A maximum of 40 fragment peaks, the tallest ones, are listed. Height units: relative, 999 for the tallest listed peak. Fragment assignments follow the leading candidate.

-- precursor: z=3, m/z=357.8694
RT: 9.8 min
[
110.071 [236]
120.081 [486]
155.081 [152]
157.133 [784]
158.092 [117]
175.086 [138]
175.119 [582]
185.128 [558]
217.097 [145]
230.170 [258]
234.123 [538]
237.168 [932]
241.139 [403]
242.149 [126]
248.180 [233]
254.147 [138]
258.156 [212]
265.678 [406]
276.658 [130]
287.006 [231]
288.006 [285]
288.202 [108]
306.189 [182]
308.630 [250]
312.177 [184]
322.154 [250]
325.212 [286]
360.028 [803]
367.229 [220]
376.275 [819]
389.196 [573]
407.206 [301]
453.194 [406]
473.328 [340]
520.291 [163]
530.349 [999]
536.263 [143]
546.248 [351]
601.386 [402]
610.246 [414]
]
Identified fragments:
  110.071 immonium H
  158.092 y1-NH3
  175.119 y1
  230.170 whole tag
  241.139 b2++
  258.156 y2-H2O
  276.658 b3++
  367.229 b1
  389.196 y3-H2O
  407.206 y3
  520.291 y4
Putative IDs:
  [TMT6plex]-HNALMTR (very high)
Chemical formula: C42[13C]4H79N14[15N]O12S
Explained intensity: 22%
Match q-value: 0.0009
Observed mass: 1070.586 Da
Cleavage: one end was not made by the enzyme
Residues the ladder does not order: M5-T6

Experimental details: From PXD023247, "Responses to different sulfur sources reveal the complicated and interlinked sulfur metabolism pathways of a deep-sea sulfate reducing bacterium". The sample was obtained from Oceanidesulfovibrio marinus. Recorded for this sample: run type: fraction series; strain: CS1; material: cells. The proteins had been digested by trypsin. Fragmentation was carried out by HCD, with Q Exactive Plus as the instrument.